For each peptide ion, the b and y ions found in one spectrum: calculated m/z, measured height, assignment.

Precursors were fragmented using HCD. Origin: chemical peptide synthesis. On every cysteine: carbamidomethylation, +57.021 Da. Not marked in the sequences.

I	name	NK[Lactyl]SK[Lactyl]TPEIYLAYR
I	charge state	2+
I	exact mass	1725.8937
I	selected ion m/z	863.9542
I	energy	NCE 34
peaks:
175.1190 15 [y1]
315.1663 65 [b2]
338.1823 6 [y2]
402.1983 12 [b3]
409.2194 9 [y3]
512.7767 2 [y8++]
522.3035 6 [y4]
602.3144 2 [b4]
685.3668 13 [y5]
703.3621 3 [b5]
798.4509 11 [y6]
927.4935 3 [y7]
1024.5463 100 [y8]
1125.5939 40 [y9]
1325.7100 21 [y10]
1412.7421 61 [y11]
$$$$

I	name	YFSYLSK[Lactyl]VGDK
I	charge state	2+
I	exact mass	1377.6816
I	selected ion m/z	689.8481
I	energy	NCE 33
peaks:
147.1128 20 [y1]
262.1397 6 [y2]
311.1390 36 [b2]
319.1612 25 [y3]
398.1711 15 [b3]
418.2296 35 [y4]
616.7953 9 [b10++]
618.3457 16 [y5]
705.3777 65 [y6]
818.4618 40 [y7]
981.5251 28 [y8]
1068.5571 100 [y9]
1215.6256 13 [y10]
$$$$

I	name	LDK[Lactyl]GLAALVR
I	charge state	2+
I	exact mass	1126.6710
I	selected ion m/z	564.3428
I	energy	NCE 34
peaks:
175.1190 18 [y1]
229.1183 11 [b2]
274.1874 5 [y2]
387.2714 9 [y3]
429.2344 13 [b3]
450.2873 11 [y8++]
458.3085 16 [y4]
486.2558 6 [b4]
529.3456 43 [y5]
642.4297 19 [y6]
699.4512 100 [y7]
899.5673 26 [y8]
1014.5942 20 [y9]
$$$$